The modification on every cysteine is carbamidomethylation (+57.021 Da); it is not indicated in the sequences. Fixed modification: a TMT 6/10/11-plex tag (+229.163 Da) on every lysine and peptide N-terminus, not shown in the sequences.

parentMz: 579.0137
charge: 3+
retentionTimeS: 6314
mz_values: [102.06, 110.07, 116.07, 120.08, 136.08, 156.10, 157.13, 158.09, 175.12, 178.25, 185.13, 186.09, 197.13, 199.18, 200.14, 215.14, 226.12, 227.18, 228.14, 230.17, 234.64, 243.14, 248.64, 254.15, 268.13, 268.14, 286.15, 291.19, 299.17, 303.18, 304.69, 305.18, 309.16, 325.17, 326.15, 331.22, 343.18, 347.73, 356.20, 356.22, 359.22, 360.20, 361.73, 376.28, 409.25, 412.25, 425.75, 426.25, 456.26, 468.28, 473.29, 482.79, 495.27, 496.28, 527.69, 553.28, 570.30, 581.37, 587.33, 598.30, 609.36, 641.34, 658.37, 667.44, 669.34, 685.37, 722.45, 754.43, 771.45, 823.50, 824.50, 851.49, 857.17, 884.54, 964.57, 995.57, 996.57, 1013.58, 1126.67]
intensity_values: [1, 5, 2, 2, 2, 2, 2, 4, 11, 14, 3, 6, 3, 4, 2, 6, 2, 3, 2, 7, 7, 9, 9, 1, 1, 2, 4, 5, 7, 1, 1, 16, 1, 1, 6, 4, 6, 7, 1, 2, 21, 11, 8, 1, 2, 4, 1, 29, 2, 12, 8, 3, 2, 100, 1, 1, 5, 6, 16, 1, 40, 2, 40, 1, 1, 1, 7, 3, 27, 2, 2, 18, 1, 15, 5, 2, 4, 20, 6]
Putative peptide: EHIIEILANLGQR, probability 99%
Formula: C74[13C]4H132N21[15N]O22
Mass error: +11.6 ppm
Explained intensity: 87%
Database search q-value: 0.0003
Protein match: 1-(5-phosphoribosyl)-5-amino-4-imidazole-carboxylate (AIR) carboxylase (Dhaf_2912, B8FYL2)
Taxon: Desulfitobacterium hafniense
Observed mass: 1734.019 Da
Residues whose order the peaks leave open: none
What each peak is: 102.06 (Imm-E); 110.07 (Imm-H); 157.13 (int LA-CO); 158.09 (y1-NH3+); 175.12 (y1+); 185.13 (int LA); 186.09 (int AN); 199.18 (int II-CO); 200.14 (int NL-CO); 215.14 (int IE-CO); 227.18 (int II); 228.14 (int NL); 230.17 (whole tag); 243.14 (int IE); 248.64 (b2++); 286.15 (y2-NH3+); 299.17 (int LAN); 303.18 (y2+); 305.18 (b3++); 331.22 (a1+); 343.18 (y3-NH3+); 356.20 (int ANLG); 356.22 (int IIE); 359.22 (b1+); 360.20 (y3+); 361.73 (b4++); 426.25 (b5++); 456.26 (y4-NH3+); 468.28 (a2+); 473.29 (y4+); 482.79 (b6++); 496.28 (b2+); 570.30 (y5-NH3+); 581.37 (a3+); 587.33 (y5+); 609.36 (b3+); 641.34 (y6-NH3+); 658.37 (y6+); 722.45 (b4+); 754.43 (y7-NH3+); 771.45 (y7+); 823.50 (a5+); 824.50 (a5+ iso1); 851.49 (b5+); 884.54 (y8+); 964.57 (b6+); 995.57 (y9-H2O+); 1013.58 (y9+); 1126.67 (y10+)

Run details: Species: Desulfitobacterium hafniense DCB-2. Sample conditions: strain: DCB-2; material: cells; extract: OFF-Gel peptide fraction; fraction: 05. Protein digestion was performed with trypsin. Instrument: Orbitrap Fusion Lumos, HCD.